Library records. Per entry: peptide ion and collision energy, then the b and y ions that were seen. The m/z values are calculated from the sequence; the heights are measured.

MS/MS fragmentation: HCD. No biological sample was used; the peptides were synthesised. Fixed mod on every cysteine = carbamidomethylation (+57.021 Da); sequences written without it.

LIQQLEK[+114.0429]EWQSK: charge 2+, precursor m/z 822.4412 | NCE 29
[147.113,15] y1+
[227.175,39] b2+
[234.145,52] y2+
[355.234,46] b3+
[362.203,31] y3+
[483.293,32] b4+
[484.282,5] b7++
[524.757,4] y7++
[548.283,55] y4+
[581.299,10] y8++
[596.377,16] b5+
[645.328,7] y9++
[677.325,50] y5+
[709.357,34] y10++
[725.419,11] b6+
[765.899,26] y11++
[919.463,60] y6+
[967.557,6] b7+
[1048.506,100] y7+
[1096.600,7] b8+
[1161.590,79] y8+
[1282.679,6] b9+
[1289.648,60] y9+
[1410.738,4] b10+
[1417.707,34] y10+

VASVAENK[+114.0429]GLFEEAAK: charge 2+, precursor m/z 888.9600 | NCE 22
[147.113,12] y1+
[171.113,10] b2+
[218.150,15] y2+
[258.145,21] b3+
[289.187,20] y3+
[357.213,18] b4+
[418.230,26] y4+
[428.250,15] b5+
[547.272,27] y5+
[557.293,17] b6+
[694.341,33] y6+
[710.857,48] y12++
[744.870,10] b13++
[760.391,43] y13++
[803.907,87] y14++
[807.425,10] y7+
[815.907,11] b15++
[839.426,24] y15++
[864.446,100] y8+
[913.474,51] b8+
[1083.579,31] b10+
[1106.584,32] y9+
[1220.627,65] y10+
[1230.648,11] b11+
[1349.670,65] y11+
[1359.690,14] b12+
[1420.707,75] y12+
[1488.733,15] b13+
[1559.770,16] b14+

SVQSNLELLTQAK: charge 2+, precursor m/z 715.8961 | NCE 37
[147.113,16] y1+
[187.108,49] b2+
[218.150,38] y2+
[315.166,36] b3+
[346.208,30] y3+
[402.198,4] b4+
[447.256,100] y4+
[560.340,56] y5+
[629.325,4] b6+
[673.424,53] y6+
[802.467,46] y7+
[915.551,19] y8+
[1029.594,14] y9+
[1116.626,25] y10+
[1244.684,7] y11+

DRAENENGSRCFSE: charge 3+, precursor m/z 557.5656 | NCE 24
[148.060,80] y1+
[235.092,67] y2+
[272.135,2] b2+
[293.633,3] b5++
[343.172,2] b3+
[358.154,14] b6++
[382.161,2] y3+
[393.166,2] y6++
[415.175,7] b7++
[421.677,5] y7++
[443.686,12] b8++
[472.215,12] b4+
[478.698,7] y8++
[487.202,1] b9++
[542.192,2] y4+
[543.219,3] y9++
[565.253,13] b10++
[586.258,26] b5+
[645.268,24] b11++
[698.293,9] y5+
[715.301,31] b6+
[718.802,100] b12++
[762.318,97] b13++
[785.325,10] y6+
[829.344,6] b7+
[842.346,28] y7+
[886.365,2] b8+
[956.389,12] y8+

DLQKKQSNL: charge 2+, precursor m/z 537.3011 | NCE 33
[132.102,22] y1+
[229.118,97] b2+
[246.145,56] y2+
[357.177,38] b3+
[414.732,100] b7++
[423.246,47] y7++
[471.754,25] b8++
[479.788,66] y8++
[589.330,53] y5+
[717.425,94] y6+
[741.425,41] b6+
[828.457,94] b7+
[845.484,56] y7+